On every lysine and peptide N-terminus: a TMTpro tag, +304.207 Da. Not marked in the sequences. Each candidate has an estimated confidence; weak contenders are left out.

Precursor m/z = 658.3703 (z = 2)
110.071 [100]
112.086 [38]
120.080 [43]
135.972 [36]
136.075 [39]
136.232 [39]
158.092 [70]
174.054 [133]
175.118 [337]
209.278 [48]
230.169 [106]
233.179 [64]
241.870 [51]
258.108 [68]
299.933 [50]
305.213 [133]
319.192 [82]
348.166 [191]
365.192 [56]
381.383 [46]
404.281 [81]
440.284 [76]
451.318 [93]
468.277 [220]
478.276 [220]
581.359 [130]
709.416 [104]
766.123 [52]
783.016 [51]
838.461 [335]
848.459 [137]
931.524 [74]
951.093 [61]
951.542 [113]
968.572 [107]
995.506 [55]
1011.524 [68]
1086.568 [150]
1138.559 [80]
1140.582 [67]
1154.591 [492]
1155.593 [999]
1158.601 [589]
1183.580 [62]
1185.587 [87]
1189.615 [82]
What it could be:
1. YIQELW[+3.9949]R: fairly confident
Modifications: oxidation to kynurenine on W6 | Chemical formula: C55[13C]7H95N13[15N]2O16 | Mass error: +0.3 ppm | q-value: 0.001 | Species: Mus musculus
Identified fragments: 175.118 -> y1; 365.192 -> y2; 478.276 -> y3; 848.459 -> y6; 468.277 -> b1; 581.359 -> b2; 709.416 -> b3; 838.461 -> b4; 951.542 -> b5; 158.092 -> y1-NH3; 348.166 -> y2-NH3; 440.284 -> a1; 112.086 -> imm R-NH3; 136.075 -> imm Y; 305.213 -> cleaved tag

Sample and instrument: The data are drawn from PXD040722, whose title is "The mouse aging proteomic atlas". The sample derives from Mus musculus. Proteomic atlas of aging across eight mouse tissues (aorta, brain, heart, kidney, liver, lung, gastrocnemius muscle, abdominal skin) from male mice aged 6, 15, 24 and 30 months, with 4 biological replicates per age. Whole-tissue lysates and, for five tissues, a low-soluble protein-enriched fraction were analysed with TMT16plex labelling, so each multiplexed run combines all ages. Sample details: strain: C57BL/6J; genotype: wild type; mixed in run: ages 6, 15, 24 and 30 months. Proteolysis: trypsin. MS/MS acquired on Orbitrap Fusion Lumos.